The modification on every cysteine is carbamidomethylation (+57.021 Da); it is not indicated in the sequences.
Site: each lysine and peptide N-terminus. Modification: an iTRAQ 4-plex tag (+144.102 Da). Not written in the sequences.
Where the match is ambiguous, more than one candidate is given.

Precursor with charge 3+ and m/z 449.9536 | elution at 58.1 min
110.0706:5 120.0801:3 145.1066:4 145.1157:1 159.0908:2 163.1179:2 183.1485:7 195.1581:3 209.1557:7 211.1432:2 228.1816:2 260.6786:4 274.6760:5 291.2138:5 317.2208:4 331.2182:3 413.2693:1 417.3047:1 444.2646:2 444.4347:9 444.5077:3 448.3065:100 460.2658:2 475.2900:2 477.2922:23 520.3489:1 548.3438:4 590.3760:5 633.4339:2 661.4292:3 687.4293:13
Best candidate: KMIPIWK - very strong, 99%
Modifications: only the fixed ones
Calculated mass: 1346.8474 Da
Precursor error: -6.2 ppm
Matched intensity: 33%
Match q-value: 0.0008
Taxon: Homo sapiens
Order not shown by the fragments: none
Ion assignments: 291.2138 is y1, 477.2922 is y2, 590.3760 is y3, 687.4293 is y4, 417.3047 is b1, 209.1557 is b1^2, 548.3438 is b2, 274.6760 is b2^2, 661.4292 is b3, 331.2182 is b3^2, 460.2658 is y2-17, 520.3489 is a2, 633.4339 is a3, 159.0908 is imm(W)

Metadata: The sample derives from Homo sapiens. Sample details: strain: HCT116; material: cells; health: colorectal cancer; itraq mix: metastatic clone (116, 117) vs non-metastatic parent clone (114, 115). Protein digestion was performed with trypsin. Acquisition was done on LTQ Orbitrap Velos.